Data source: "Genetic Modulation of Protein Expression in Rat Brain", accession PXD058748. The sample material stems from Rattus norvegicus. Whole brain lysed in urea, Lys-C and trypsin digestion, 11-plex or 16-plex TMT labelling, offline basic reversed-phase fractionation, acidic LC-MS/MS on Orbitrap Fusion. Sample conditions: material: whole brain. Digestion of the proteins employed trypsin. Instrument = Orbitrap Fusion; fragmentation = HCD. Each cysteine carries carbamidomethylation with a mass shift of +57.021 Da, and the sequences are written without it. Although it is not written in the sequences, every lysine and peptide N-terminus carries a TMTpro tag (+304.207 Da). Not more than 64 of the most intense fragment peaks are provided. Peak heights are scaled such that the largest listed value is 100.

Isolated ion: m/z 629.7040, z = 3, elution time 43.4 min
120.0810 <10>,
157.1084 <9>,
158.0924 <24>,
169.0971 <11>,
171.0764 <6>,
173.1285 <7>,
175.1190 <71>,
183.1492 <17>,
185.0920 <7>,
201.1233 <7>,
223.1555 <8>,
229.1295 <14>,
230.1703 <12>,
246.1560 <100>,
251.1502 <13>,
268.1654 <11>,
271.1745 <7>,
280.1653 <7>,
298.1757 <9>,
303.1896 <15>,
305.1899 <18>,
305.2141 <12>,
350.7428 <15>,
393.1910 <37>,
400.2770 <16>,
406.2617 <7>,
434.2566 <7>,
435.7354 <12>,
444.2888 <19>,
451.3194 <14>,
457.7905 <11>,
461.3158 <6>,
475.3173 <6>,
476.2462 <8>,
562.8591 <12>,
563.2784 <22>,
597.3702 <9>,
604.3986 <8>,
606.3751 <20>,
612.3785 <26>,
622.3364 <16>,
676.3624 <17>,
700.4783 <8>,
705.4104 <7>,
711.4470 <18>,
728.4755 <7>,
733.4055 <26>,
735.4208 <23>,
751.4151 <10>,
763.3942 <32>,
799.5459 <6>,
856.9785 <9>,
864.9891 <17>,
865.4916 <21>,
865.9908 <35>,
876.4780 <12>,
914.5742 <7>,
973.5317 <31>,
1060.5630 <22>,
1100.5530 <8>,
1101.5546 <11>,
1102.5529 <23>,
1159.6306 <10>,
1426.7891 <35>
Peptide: RPAVVSPLSLSTEAR (99%)
Cleavages seen: 11 of 14
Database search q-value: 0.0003
Precursor neutral mass: 1886.090 Da
Residues the ladder does not order: P2-V4, T12-E13
Peaks accounted for:
157.1084,y1-H2O
158.0924,y1-NH3
169.0971,int PA
173.1285,int LS-CO
175.1190,y1
185.0920,int SP
201.1233,int LS
229.1295,y2-NH3
246.1560,y2
268.1654,int PAV
271.1745,b2-NH3^2
280.1653,int SPL-H2O
298.1757,int SPL
305.2141,tag ion
457.7905,b6^2
461.3158,b1
476.2462,y4
562.8591,b8^2
563.2784,y5
597.3702,b9-H2O^2
606.3751,b9^2
612.3785,b3-NH3
676.3624,y6
700.4783,a4
711.4470,b4-NH3
728.4755,b4
763.3942,y7
876.4780,y8
914.5742,b6
973.5317,y9
1060.5630,y10
1159.6306,y11
1426.7891,y14